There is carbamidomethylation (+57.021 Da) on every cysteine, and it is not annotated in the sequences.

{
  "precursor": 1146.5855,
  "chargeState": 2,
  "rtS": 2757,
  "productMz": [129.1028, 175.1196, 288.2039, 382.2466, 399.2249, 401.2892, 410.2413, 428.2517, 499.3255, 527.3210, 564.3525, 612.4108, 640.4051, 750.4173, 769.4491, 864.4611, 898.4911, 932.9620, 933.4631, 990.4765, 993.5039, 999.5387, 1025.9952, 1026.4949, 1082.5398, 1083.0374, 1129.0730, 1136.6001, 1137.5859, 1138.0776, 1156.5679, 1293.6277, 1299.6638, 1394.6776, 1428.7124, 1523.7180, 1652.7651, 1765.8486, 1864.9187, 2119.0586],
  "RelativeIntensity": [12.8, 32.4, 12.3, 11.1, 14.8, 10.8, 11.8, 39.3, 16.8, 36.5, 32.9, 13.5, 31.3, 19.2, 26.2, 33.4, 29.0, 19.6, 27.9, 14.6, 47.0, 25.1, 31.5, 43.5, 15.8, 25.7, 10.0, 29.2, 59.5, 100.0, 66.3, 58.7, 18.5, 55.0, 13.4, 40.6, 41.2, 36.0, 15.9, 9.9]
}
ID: KLADVLEETHYENGEYIIR, probability 0.99
Chemical formula: C102H158N26O34 | Theoretical neutral mass: 2291.1434 Da | Precursor mass error: +5.7 ppm | Backbone bonds with an ion: 17 of 18 | Species: Homo sapiens | Measured neutral mass: 2291.156 Da | Order taken from the database: G14-E15
Peak assignments:
175.1196  y1
288.2039  y2
399.2249  internal-LADV
401.2892  y3
410.2413  b4-H2O
428.2517  b4
499.3255  a5
527.3210  b5
564.3525  y4
612.4108  a6
640.4051  b6
750.4173  y6
769.4491  b7
864.4611  y7
898.4911  b8
932.9620  y15 2+
933.4631  y15 2+ isotope
990.4765  y16 2+
993.5039  y8
999.5387  b9
1025.9952  y17 2+
1026.4949  y17 2+ isotope
1082.5398  y18 2+
1083.0374  y18 2+ isotope
1136.6001  b10
1137.5859  prec-H2O 2+
1138.0776  prec-NH3 2+
1156.5679  y9
1293.6277  y10
1299.6638  b11
1394.6776  y11
1428.7124  b12
1523.7180  y12
1652.7651  y13
1765.8486  y14
1864.9187  y15

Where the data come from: This sample is of Homo sapiens origin. Fragmentation | HCD.